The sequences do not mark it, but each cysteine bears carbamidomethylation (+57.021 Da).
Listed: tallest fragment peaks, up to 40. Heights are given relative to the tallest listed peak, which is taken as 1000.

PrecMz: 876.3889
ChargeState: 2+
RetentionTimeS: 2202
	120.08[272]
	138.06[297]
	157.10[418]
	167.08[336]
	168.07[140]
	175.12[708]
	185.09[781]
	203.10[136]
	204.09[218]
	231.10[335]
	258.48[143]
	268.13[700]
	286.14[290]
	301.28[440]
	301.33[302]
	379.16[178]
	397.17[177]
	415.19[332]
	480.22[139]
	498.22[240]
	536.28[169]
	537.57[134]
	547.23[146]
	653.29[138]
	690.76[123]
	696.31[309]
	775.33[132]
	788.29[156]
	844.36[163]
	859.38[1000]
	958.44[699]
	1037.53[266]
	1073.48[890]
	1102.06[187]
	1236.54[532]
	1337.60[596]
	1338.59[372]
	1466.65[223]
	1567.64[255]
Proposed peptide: PSTETYDVYCFVDR
Confidence in the match: confident
PTMs: only the fixed ones; Calculated monoisotopic mass: 1750.7509 Da; Error: +7.1 ppm; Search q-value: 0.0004; From protein: Aggrecan core protein (ACAN, P16112); Residues: 562-575; Order taken from the database: P1-S2, F11-D13
Peaks accounted for: 120.08 = F immonium; 157.10 = a2; 167.08 = b2-H2O; 175.12 = y1; 185.09 = b2; 203.10 = TE-CO internal; 231.10 = TE internal; 268.13 = b3-H2O; 286.14 = b3; 397.17 = b4-H2O; 415.19 = b4; 498.22 = b5-H2O; 536.28 = y4; 696.31 = y5; 775.33 = y12-H2O 2+; 859.38 = y6; 958.44 = y7; 1073.48 = y8; 1236.54 = y9; 1337.60 = y10; 1466.65 = y11

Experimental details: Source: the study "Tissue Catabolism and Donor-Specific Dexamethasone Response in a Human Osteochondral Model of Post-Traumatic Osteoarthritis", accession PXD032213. The sample analysed here came from Homo sapiens. Sample conditions: material: explant culture medium; clinical group: normal (Collins grade 0-1); treatment: mechanical injury + TNF-alpha/IL-6/sIL-6R; dose: 60% strain impact; 25 ng/mL TNF-alpha + 50 ng/mL IL-6 + 250 ng/mL sIL-6R; time: pooled medium days 3-21; medium: low-glucose phenol red-free DMEM. Proteolysis: trypsin. Run on Q Exactive HF-X, fragmented with HCD.